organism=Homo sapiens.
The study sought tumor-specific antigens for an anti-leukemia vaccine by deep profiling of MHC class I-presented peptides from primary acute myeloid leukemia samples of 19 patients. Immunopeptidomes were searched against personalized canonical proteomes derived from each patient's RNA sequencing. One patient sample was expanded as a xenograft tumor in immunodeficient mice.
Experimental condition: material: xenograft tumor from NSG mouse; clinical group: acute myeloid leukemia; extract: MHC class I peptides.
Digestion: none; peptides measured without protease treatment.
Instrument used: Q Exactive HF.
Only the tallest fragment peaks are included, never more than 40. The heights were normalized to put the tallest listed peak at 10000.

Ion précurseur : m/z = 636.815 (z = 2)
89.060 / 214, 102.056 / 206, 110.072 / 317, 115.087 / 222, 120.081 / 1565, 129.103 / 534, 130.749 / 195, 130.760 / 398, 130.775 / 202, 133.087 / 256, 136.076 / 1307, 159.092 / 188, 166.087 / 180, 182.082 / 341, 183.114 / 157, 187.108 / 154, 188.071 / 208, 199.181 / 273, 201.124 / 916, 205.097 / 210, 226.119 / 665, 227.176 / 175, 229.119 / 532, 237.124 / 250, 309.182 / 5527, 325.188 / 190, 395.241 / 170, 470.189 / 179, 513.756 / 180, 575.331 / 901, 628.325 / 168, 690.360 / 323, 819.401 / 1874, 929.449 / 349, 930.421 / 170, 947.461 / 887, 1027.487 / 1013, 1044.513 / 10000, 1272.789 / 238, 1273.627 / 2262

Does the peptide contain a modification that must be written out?
The answer is no.

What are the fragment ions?
ion	m/z
y8	1044.513
y6	819.401
y8-NH3	1027.487
a2	201.124
y4	575.331
y7	947.461
int. PQ	226.119
b2	229.119
y7-H2O	929.449
y5	690.360
y1	205.097
immonium E	102.056
immonium W	159.092
y8-H2O 2+	513.756
int. PQED	470.189

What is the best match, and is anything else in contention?
VEPQEDTRLW
Certainty: high, 99%

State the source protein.
Ubiquitin carboxyl-terminal hydrolase 11 (USP11, P51784), residues 234 to 243.

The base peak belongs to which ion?
The m/z 1044.513 peak is y8, meaning the last 8 residues (PQEDTRLW), charge 1+.